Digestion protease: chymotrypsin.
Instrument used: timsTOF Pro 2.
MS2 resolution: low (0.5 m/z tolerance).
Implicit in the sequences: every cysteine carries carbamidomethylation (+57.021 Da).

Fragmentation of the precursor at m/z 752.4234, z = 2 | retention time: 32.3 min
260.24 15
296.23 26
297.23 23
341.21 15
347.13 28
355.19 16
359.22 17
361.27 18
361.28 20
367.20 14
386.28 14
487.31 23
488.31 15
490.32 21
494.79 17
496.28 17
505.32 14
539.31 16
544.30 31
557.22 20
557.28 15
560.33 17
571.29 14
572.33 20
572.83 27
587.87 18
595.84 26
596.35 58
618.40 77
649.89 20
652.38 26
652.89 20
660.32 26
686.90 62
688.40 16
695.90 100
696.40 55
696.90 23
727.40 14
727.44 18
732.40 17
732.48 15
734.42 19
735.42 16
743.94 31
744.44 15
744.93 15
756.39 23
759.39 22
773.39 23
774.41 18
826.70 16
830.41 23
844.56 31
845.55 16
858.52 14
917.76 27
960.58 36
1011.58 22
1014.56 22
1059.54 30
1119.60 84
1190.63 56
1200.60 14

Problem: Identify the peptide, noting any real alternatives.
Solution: ISIACDLIKETKL, probability 0.99

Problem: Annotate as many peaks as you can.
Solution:
* 260.24 = y2
* 296.23 = b3-H2O
* 361.28 = y3
* 367.20 = b4-H2O
* 490.32 = y4
* 560.33 = y9^2+
* 595.84 = y10^2+
* 618.40 = y5
* 652.38 = y11^2+
* 660.32 = b6
* 686.90 = b12^2+ or y12-H2O^2+
* 695.90 = y12^2+
* 773.39 = b7
* 844.56 = y7
* 845.55 = y7 13C
* 858.52 = a8
* 1014.56 = b9
* 1119.60 = y9
* 1190.63 = y10

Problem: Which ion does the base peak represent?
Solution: m/z 695.90 is due to y12^2+, that is, the last 12 residues (SIACDLIKETKL), charge 2+.

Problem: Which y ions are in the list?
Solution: y2, y3, y4, y5, y7, y9, y10, y11 and y12.

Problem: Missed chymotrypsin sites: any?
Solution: 1 missed: after L7.

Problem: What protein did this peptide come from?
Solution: Reticulon-4 (RTN4, Q9NQC3), residues 695 to 707.